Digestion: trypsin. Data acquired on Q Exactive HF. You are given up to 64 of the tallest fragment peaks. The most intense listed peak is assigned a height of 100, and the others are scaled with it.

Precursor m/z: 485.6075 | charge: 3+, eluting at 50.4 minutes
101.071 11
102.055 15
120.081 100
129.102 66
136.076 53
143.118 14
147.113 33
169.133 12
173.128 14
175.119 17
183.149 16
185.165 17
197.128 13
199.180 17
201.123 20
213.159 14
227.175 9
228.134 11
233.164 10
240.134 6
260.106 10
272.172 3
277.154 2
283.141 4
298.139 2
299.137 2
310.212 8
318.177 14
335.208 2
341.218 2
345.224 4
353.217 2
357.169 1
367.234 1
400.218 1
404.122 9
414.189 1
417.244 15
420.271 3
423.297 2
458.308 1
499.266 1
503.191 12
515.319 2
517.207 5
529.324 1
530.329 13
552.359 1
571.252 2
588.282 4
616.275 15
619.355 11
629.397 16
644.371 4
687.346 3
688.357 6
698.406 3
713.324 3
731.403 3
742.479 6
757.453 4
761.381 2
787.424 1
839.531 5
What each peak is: 147.113 -> y1, 318.177 -> y3, 417.244 -> y4, 530.329 -> y5, 629.397 -> y6, 742.479 -> y7, 839.531 -> y8, 420.271 -> y8++, 260.106 -> b2, 503.191 -> b4, 616.275 -> b5, 713.324 -> b6, 129.102 -> y1-H2O, 400.218 -> y4-NH3, 588.282 -> a5, 310.212 -> int PIV, 404.122 -> int C(cam)EN, 423.297 -> int IPIV, 517.207 -> int C(cam)ENI, 102.055 -> imm(E)
Rank 1: VC(cam)ENIPIVLVGNK
Confidence in the match: 0.99
Other contenders: none in contention
Modified residues: carbamidomethylation on C2
Elemental formula: C64H111N17O19S
Calculated monoisotopic mass: 1453.7963 Da
Backbone bonds with an ion: 9 of 12
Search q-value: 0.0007
Order not shown by the fragments: V1-C2, E3-N4, G11-N12